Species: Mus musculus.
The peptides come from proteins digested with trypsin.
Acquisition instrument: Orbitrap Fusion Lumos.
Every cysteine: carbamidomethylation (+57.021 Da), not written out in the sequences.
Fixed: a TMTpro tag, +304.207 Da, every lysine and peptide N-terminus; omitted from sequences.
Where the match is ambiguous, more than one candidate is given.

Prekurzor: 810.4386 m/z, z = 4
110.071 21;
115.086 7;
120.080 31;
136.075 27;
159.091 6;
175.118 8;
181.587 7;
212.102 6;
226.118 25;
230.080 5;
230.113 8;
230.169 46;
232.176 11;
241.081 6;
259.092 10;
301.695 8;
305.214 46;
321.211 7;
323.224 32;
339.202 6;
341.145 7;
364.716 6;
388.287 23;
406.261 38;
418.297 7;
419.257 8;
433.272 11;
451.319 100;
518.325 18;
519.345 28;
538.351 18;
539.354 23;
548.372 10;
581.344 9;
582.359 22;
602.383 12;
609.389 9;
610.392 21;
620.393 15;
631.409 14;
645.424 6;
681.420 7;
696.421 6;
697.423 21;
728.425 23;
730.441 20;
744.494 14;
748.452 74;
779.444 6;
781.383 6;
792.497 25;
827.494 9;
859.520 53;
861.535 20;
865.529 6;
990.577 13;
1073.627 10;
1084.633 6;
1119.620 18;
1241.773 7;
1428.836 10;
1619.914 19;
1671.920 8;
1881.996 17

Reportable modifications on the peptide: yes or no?
Modifications to report: none.

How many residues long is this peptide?
20 residues in total.

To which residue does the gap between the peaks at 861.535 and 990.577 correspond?
Gap of 129.042 observed, consistent with residue mass 129.043 for glutamate (E).

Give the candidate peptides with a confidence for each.
TITQIEEFSDVNEGEKEVMK - 99%

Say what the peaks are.
120.080 is imm F, 305.214 is intact tag, 406.261 is b1+, 451.319 is y1+, 519.345 is b2+, 582.359 is y2+, 602.383 is b3-H2O+, 620.393 is b3+, 730.441 is b4-H2O+, 748.452 is b4+, 779.444 is y8++, 861.535 is b5+, 990.577 is b6+, 1119.620 is b7+, 1428.836 is y7+, 1671.920 is y9+

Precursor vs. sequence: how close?
The calculated m/z is 810.4388, so the error is -0.2 ppm.